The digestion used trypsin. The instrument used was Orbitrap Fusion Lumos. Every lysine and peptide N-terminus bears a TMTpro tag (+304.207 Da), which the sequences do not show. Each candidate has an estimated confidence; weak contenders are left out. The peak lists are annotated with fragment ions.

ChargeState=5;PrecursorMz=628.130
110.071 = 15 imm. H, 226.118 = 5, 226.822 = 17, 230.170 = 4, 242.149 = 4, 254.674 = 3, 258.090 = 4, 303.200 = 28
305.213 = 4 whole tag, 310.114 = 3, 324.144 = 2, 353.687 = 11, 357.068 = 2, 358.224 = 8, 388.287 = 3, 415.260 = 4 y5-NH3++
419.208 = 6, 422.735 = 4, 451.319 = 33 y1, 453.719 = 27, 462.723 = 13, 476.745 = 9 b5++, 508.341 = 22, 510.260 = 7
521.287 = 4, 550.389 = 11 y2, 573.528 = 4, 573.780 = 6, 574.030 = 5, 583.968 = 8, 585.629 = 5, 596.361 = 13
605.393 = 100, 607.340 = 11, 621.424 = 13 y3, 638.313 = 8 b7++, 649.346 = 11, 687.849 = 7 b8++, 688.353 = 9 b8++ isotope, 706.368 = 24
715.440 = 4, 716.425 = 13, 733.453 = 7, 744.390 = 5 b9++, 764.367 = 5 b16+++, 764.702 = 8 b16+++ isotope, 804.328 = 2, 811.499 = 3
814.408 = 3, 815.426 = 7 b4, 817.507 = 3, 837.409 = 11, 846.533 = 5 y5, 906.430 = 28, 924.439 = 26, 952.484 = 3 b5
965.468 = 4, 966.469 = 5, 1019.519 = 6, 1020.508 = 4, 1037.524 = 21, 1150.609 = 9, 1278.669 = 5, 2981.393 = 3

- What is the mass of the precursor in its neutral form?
  3135.614 Da, the result of (m/z minus 1.00728) times 5.

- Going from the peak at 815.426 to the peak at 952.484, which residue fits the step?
  Taking the difference yields 137.058, in agreement with histidine (H), residue mass 137.059.

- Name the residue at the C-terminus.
  Lysine, written K.

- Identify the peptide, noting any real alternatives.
  FEAYHWHVIHEIDGHDPQAVK - confident
Probably mixed in: SEQGMSLLQPGK, 3+, precursor 628.36. Ions: 508.341 = y2, 521.287 = b2, 605.393 = y3, 649.346 = b3, 706.368 = b4, 733.453 = y4, 837.409 = b5, 924.439 = b6, 1037.524 = b7, 1150.609 = b8, 1278.669 = b9